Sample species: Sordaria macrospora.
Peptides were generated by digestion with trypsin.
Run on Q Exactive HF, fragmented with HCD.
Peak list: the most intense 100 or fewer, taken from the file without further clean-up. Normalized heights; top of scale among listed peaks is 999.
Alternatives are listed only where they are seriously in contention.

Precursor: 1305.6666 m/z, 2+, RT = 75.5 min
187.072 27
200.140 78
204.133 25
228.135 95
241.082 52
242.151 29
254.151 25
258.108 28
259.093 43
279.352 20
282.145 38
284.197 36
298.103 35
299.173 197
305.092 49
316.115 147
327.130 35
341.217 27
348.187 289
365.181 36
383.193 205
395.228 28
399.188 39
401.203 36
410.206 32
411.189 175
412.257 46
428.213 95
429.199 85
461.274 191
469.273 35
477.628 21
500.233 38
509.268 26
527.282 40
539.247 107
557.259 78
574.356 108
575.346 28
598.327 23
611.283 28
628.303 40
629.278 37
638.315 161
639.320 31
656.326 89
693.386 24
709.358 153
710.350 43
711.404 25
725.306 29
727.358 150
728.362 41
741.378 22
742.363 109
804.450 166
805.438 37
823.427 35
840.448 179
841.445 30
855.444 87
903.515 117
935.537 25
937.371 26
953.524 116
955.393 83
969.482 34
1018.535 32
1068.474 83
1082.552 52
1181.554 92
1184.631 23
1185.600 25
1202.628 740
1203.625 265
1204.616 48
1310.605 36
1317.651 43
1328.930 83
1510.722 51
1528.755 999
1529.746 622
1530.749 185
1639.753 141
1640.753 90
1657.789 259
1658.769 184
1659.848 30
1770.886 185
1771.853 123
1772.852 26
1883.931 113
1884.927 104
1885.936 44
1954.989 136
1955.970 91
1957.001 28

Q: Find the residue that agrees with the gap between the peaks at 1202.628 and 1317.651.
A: Observed difference: 115.023. Matching residue: aspartate (D). Residue mass: 115.027.

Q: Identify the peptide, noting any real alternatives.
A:
1. EEGIQVALLEPNDPSDVTEIIGSGK (99%)

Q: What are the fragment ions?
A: 187.072 internal EG, 200.140 internal QV-CO, 204.133 y2, 228.135 internal QV, 241.082 b2-H2O, 242.151 internal IQ, 259.093 b2, 284.197 internal VAL, 298.103 b3-H2O, 299.173 internal GIQ, 316.115 b3, 327.130 internal PND, 341.217 internal IQV, 348.187 y4, 399.188 internal PSDV, 401.203 a4, 411.189 b4-H2O, 412.257 internal IQVA, 428.213 internal EGIQ, 429.199 b4, 461.274 y5, 500.233 internal PSDVT, 539.247 b5-H2O, 557.259 b5, 574.356 y6, 629.278 internal PSDVTE, 638.315 b6-H2O, 639.320 b6-H2O iso1, 656.326 b6, 709.358 b7-H2O, 727.358 b7, 728.362 b7 iso1, 804.450 y8, 823.427 b8-NH3, 840.448 b8, 841.445 b8 iso1, 903.515 y9, 935.537 b9-H2O, 953.524 b9, 969.482 y19-NH3^2, 1018.535 y10, 1082.552 b10, 1184.631 y12-H2O, 1185.600 y12-NH3, 1202.628 y12, 1203.625 y12 iso1, 1317.651 y13, 1510.722 y15-H2O, 1528.755 y15, 1529.746 y15 iso1, 1530.749 y15 iso2, 1639.753 y16-H2O, 1640.753 y16-H2O iso1, 1657.789 y16, 1770.886 y17, 1883.931 y18, 1884.927 y18 iso1, 1885.936 y18 iso2, 1954.989 y19

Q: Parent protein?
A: 4-amino-5-hydroxymethyl-2-methylpyrimidine phosphate synthase (SMACR_07852, A0A8S8ZRN8), residues 32 to 56.

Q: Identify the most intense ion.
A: You are looking at y15 at m/z 1528.755, which corresponds to the last 15 residues (PNDPSDVTEIIGSGK), charge 1+.

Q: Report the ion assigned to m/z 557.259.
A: The peak at m/z 557.259 is assigned to b5, which represents the first 5 residues (EEGIQ), charge 1+.

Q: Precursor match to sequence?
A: Against the calculated m/z of 1305.6609, the error is +4.4 ppm.